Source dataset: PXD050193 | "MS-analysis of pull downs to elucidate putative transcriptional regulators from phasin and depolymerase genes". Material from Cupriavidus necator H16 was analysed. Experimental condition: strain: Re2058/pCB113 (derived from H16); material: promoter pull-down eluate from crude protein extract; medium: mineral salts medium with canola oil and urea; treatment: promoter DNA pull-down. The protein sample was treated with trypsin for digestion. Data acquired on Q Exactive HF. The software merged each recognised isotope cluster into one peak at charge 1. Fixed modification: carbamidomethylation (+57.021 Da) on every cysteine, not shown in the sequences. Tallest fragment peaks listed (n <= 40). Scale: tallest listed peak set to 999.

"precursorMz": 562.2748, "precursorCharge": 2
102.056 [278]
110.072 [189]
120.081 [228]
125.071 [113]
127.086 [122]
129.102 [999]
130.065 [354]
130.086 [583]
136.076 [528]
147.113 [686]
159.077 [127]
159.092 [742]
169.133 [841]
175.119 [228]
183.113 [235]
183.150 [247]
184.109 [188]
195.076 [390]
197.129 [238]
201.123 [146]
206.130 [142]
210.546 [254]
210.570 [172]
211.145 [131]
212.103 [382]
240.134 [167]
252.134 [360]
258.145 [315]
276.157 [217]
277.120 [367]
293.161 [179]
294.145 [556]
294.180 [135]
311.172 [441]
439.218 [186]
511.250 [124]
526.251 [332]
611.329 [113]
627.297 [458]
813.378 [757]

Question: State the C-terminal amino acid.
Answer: The residue is lysine (K).

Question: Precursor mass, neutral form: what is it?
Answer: The value is 1122.535 Da, the product of (m/z − 1.00728) and 2.

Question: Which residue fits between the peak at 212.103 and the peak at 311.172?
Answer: Observed 99.069, residue mass 99.068, matched to valine (V).

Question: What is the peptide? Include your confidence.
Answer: NPVWTSYEK (secure)

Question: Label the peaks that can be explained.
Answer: 102.056 [Imm-E], 129.102 [y1-H2O], 130.086 [y1-NH3], 136.076 [Imm-Y], 147.113 [y1], 159.092 [Imm-W], 169.133 [internal-PV-CO], 184.109 [a2], 195.076 [b2-NH3], 197.129 [internal-PV], 212.103 [b2], 258.145 [y2-H2O], 276.157 [y2], 293.161 [b3-H2O], 294.145 [b3-NH3], 311.172 [b3], 439.218 [y3], 526.251 [y4], 627.297 [y5], 813.378 [y6]

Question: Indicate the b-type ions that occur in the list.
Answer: b2 and b3.

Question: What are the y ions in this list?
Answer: y1, y2, y3, y4, y5 and y6.